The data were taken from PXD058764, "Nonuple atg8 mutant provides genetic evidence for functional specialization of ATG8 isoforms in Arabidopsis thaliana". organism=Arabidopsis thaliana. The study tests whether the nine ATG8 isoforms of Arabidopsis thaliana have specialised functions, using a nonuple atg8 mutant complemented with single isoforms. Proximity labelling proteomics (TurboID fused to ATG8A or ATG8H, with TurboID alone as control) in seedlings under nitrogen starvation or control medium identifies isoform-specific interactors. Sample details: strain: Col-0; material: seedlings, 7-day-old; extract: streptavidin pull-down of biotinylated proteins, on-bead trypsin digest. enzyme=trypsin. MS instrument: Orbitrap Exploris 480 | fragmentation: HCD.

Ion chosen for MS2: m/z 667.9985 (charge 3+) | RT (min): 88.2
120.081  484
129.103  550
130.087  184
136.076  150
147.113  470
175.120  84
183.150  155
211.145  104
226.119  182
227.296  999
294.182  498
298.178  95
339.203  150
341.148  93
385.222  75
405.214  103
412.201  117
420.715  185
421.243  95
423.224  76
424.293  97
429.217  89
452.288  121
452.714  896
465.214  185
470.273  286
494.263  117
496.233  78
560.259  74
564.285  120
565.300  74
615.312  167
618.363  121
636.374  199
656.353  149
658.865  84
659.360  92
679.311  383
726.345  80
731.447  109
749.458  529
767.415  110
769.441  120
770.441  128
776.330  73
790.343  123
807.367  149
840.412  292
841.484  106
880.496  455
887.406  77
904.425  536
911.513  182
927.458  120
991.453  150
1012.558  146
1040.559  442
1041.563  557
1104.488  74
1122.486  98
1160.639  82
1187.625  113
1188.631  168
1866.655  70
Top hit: LPLGAPSLMMSPQDVNM[Oxidation]GK
Assignment confidence: firm, 99%
Explained intensity: 53%; Order not shown by the fragments: L1-P2, G4-A5, P6-S7, N16-G18
Assignments: 147.11: y1; 465.21: y4; 564.29: y5; 679.31: y6; 807.37: y7; 904.43: y8; 452.71: y8²⁺; 991.45: y9; 496.23: y9²⁺; 1122.49: y10; 560.26: y16³⁺; 211.15: b2; 452.29: b5; 636.37: b7; 749.46: b8; 880.50: b9; 129.10: y1-H2O; 130.09: y1-NH3; 615.31: y6-CH4SO; 790.34: y7-NH3; 420.72: y8-CH4SO²⁺; 927.46: y9-CH4SO; 1104.49: y10-H2O; 618.36: b7-H2O; 731.45: b8-H2O; 183.15: a2; 424.29: a5; 226.12: internal-PQ; 298.18: internal-PSL; 339.20: internal-PLGA; 341.15: internal-PQD; 429.22: internal-PSLM